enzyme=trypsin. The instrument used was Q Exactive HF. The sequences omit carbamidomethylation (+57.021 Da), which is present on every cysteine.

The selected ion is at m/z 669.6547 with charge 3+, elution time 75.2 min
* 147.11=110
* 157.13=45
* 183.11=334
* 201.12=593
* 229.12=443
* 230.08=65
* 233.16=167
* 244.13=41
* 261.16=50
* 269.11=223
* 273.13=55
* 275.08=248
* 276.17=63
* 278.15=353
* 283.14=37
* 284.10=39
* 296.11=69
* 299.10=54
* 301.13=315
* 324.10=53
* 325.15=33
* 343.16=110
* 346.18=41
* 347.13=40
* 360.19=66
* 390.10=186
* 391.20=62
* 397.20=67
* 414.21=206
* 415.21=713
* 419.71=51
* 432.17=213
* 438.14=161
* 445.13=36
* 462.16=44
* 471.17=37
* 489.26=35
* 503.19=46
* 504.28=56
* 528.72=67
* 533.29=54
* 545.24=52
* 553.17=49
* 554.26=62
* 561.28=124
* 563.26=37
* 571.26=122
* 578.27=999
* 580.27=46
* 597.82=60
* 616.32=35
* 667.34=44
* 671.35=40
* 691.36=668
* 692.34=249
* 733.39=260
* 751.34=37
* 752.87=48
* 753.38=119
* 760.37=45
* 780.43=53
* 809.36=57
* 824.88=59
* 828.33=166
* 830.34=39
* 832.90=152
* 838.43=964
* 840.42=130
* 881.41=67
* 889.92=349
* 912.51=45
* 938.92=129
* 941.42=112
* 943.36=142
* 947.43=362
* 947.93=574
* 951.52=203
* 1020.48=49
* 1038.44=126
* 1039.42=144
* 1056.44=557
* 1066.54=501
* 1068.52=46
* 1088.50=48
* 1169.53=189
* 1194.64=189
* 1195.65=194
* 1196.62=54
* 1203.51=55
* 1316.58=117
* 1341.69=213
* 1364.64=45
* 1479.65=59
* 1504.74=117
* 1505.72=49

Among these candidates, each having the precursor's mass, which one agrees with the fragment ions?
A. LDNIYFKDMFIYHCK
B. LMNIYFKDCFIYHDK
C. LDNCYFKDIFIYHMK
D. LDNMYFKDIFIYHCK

Option: C; peptide: LDNCYFKDIFIYHMK. Matches among the b and y ions: 6 for A, 3 for B, 27 for C and 6 for D.

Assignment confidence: 0.99
Peak annotations: {"y1": 147.11, "a2": 201.12, "b2": 229.12, "internal DN": 230.08, "internal IF-CO": 233.16, "internal KD": 244.13, "internal IF": 261.16, "internal HM": 269.11, "internal YH-CO": 273.13, "internal NC": 275.08, "internal FK": 276.17, "y2": 278.15, "internal CY-CO": 296.11, "internal YH": 301.13, "internal CY": 324.10, "b3-H2O": 325.15, "b3": 343.16, "y5 2+": 346.18, "internal DNC": 390.10, "internal FKD": 391.20, "y3-H2O": 397.20, "internal IYH": 414.21, "y3": 415.21, "y6 2+": 419.71, "internal YHM": 432.17, "internal NCY": 438.14, "internal CYF": 471.17, "b4": 503.19, "internal FKDI": 504.28, "b8 2+": 528.72, "internal DNCY": 553.17, "internal YFKD": 554.26, "internal FIYH": 561.28, "y4": 578.27, "y9 2+": 597.82, "y10 2+": 671.35, "y5": 691.36, "y11 2+": 752.87, "y12 2+": 832.90, "y6": 838.43, "y13-NH3 2+": 881.41, "y13 2+": 889.92, "y14-NH3 2+": 938.92, "b7": 941.42, "y14 2+": 947.43, "y14 2+ M+1": 947.93, "y7": 951.52, "b8-H2O": 1038.44, "b8-NH3": 1039.42, "b8": 1056.44, "y8": 1066.54, "b9": 1169.53, "y9": 1194.64, "y9 M+1": 1195.65, "b10": 1316.58, "y10": 1341.69, "y11": 1504.74}